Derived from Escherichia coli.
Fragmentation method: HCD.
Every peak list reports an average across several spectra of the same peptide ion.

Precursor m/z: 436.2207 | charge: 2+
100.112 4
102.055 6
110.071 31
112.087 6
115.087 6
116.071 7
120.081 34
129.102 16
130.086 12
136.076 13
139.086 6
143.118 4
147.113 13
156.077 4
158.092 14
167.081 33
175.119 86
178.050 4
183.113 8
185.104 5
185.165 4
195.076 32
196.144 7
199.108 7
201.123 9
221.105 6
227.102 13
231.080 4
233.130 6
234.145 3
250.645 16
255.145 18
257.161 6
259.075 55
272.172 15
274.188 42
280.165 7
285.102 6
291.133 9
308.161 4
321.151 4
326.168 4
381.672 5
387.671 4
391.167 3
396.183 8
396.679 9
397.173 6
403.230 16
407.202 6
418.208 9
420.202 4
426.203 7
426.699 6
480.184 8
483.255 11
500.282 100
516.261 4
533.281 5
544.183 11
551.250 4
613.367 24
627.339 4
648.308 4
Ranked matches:
#1 E(pyro)M(ox)LPEVR | 0.99
Mods: cyclisation to pyroglutamate on E1 and oxidation on M2
Explained intensity: 53%
Source protein: Glycerol kinase (glpK, P0A6F3)
Peak identities:
m/z 500.282: y4
m/z 175.119: y1
m/z 259.075: b2
m/z 274.188: y2
m/z 195.076: b2-CH4SO
m/z 613.367: y5
m/z 250.645: y4++
m/z 403.230: y3
m/z 158.092: y1-NH3
m/z 227.102: internal PE
m/z 483.255: y4-NH3
m/z 199.108: internal PE-CO
m/z 257.161: y2-NH3
m/z 102.055: immonium E
m/z 112.087: immonium R-NH3
m/z 326.168: internal PEV
m/z 231.080: a2
m/z 308.161: b3-CH4SO